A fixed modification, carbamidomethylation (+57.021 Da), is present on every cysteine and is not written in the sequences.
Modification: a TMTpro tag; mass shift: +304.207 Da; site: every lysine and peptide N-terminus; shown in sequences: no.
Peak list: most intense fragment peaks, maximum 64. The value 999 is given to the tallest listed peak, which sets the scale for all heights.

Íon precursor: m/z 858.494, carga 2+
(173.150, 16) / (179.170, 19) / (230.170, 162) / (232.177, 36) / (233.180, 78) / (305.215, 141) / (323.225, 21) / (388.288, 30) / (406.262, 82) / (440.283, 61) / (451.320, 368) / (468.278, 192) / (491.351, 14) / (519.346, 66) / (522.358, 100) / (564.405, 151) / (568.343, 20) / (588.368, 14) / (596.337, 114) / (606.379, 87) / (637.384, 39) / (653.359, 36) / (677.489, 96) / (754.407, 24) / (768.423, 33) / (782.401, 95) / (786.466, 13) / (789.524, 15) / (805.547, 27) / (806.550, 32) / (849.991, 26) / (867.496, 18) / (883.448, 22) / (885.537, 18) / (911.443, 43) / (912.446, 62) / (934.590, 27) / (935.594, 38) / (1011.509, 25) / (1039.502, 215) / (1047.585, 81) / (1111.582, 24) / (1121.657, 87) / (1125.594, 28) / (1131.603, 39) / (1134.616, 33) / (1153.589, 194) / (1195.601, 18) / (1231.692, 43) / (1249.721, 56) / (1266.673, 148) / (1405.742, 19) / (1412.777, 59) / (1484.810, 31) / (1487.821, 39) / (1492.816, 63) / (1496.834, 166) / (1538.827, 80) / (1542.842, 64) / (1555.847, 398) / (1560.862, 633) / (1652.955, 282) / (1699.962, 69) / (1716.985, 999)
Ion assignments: 451.320 = y1, 564.405 = y2, 677.489 = y3, 805.547 = y4, 934.590 = y5, 468.278 = b1, 596.337 = b2, 653.359 = b3, 782.401 = b4, 911.443 = b5, 1039.502 = b6, 1231.692 = y8-NH3, 440.283 = a1, 568.343 = a2, 754.407 = a4, 883.448 = a5, 1011.509 = a6, 305.215 = tag ion
ID: YQGEEQLLK
Confidence in the match: 0.99
PTMs: only the fixed ones | Calculated monoisotopic mass: 1714.9751 Da | Matched intensity: 27% | Backbone bonds with an ion: 8 of 8 | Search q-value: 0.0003 | Protein match: CCA tRNA nucleotidyltransferase 1, mitochondrial isoform X1 (TRNT1, A0A9F2WGM0) | Organism: Python bivittatus | Precursor neutral mass: 1714.973 Da | Order not shown by the fragments: none

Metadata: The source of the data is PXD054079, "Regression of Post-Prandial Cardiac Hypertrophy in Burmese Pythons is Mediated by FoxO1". The sample was obtained from Python bivittatus. Experimental condition: material: heart ventricle tissue; mixed: pooled feeding timepoints (TMT multiplex). Proteins were proteolysed with trypsin. Data were collected on Q Exactive HF-X. Charge deconvolution was applied to those fragments whose charge was readable.